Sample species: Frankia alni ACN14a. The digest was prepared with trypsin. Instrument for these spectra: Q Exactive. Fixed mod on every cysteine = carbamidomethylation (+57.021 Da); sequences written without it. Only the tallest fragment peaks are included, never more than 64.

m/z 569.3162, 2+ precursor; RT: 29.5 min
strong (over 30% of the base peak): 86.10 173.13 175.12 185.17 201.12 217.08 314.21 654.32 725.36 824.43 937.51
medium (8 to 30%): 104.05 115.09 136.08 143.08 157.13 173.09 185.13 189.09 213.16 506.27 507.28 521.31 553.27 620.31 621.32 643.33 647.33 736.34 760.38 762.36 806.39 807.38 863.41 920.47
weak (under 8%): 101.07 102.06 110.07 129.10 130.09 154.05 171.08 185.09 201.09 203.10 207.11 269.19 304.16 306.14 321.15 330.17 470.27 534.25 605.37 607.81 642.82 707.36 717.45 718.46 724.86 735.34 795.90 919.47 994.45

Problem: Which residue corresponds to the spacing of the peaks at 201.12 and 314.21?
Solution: Spacing 113.09 -> leucine or isoleucine (L/I), residue mass 113.08.

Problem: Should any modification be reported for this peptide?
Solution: None.

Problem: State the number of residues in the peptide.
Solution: It contains 11 residues.

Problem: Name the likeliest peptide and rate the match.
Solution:
  TVIVATGSAYR, 99%

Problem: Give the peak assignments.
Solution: 175.12 = y(1) +R | 553.27 = y(5) | 654.32 = y(6) +T | 725.36 = y(7) +A | 824.43 = y(8) +V | 937.51 = y(9) +I | 201.12 = b(2) +TV | 314.21 = b(3) +I | 321.15 = y(2)-NH3 | 173.13 = a(2) | 173.09 = internal-AT | 185.17 = internal-VI-CO | 213.16 = internal-VI | 86.10 = immonium L/I | 136.08 = immonium Y

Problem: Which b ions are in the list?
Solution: b2 and b3.